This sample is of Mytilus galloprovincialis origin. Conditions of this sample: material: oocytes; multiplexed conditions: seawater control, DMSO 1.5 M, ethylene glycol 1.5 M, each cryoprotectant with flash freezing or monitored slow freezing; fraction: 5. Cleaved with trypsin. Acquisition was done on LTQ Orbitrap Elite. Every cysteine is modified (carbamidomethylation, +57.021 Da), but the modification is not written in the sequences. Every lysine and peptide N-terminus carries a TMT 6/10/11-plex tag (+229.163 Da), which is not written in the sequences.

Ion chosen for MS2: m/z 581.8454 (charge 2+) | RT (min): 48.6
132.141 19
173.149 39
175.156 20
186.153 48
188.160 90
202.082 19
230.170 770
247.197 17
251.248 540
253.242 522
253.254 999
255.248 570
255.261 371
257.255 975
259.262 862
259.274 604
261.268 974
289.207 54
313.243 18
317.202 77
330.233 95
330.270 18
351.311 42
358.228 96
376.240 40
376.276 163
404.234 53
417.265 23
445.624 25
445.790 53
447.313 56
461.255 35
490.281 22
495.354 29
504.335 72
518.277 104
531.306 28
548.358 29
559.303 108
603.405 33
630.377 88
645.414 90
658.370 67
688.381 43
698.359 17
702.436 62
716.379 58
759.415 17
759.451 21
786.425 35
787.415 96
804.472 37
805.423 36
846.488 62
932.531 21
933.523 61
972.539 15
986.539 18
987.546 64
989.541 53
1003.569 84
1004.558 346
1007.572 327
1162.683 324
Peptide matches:
  SSGGPTAK | 90%
PTMs: only the fixed ones
Matched intensity: 20%
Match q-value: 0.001
Protein match: ATP-dependent (S)-NAD(P)H-hydrate dehydratase (MGAL_10B024099, A0A8B6GZX8)
Taxon: Mytilus galloprovincialis
Neutral mass: 1161.676 Da
Peak assignments: 230.170: whole tag; 289.207: a1; 317.202: b1; 376.240: a2; 376.276: y1; 404.234: b2; 447.313: y2; 461.255: b3; 490.281: a4; 518.277: b4; 548.358: y3; 645.414: y4; 688.381: a6; 702.436: y5; 716.379: b6; 759.415: a7; 759.451: y6; 787.415: b7; 846.488: y7; 1162.683: p